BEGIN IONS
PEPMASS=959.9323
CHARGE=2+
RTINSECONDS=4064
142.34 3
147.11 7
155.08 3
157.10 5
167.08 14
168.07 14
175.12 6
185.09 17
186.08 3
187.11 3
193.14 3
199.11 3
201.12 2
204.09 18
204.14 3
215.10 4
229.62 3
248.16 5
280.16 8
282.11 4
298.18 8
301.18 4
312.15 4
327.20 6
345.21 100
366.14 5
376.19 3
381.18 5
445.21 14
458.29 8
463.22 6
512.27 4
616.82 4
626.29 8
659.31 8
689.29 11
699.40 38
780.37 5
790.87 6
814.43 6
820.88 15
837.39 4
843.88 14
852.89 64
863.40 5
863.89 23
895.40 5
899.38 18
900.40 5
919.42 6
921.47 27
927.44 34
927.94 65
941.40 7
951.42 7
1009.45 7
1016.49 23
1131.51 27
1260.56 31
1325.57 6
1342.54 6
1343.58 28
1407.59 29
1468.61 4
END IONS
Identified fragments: 147.11 y1 +K, 248.16 y2 +T, 345.21 y3 +P, 458.29 y4 +L, 699.40 y7 +GPS, 814.43 y8 +D, 1016.49 y10 +SD, 1131.51 y11 +D, 1260.56 y12 +E, 1407.59 y13 +M[Oxidation], 852.89 y16++ +PSL, 215.10 b2 +VD, 312.15 b3 +P, 512.27 b5 +SL, 659.31 b6 +M[Oxidation], 327.20 y3-H2O, 820.88 y16-CH4SO++, 843.88 y16-H2O++, 381.18 b4-H2O, 187.11 a2, 951.42 precursor-NH3++, 155.08 internal GP, 157.10 internal PS-CO, 167.08 internal PS-H2O, 185.09 internal PS, 199.11 internal PT, 201.12 internal SL, 280.16 internal PSL-H2O, 298.18 internal PSL, 445.21 internal PSLM[Oxidation]
Proposed peptide: VDPSLM[Oxidation]EDSDDGPSLPTK
Est. probability: 99%
Molecular formula: C79H127N19O34S; Calculated monoisotopic mass: 1917.8514 Da; Mass error: -0.7 ppm; Bonds covered: 12 of 17; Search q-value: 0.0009; Taxon: Rattus norvegicus
Likely co-fragmented peptide: GGGGYGGSGDGYNGFGNDGGYGGGGPGYSGGSR, charge 3, m/z 958.72; its peaks: 175.12 y1, 376.19 y4, 463.22 y5, 626.29 y6, 780.37 y8

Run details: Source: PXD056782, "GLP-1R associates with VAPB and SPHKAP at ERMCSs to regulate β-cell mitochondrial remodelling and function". The sample material stems from Rattus norvegicus. Conditions of this sample: material: beta cell line (insulinoma cells); extract: anti-FLAG co-immunoprecipitate, on-bead tryptic digest. The sample was digested using trypsin. Peptides were fragmented with HCD and the spectra were recorded on Q Exactive.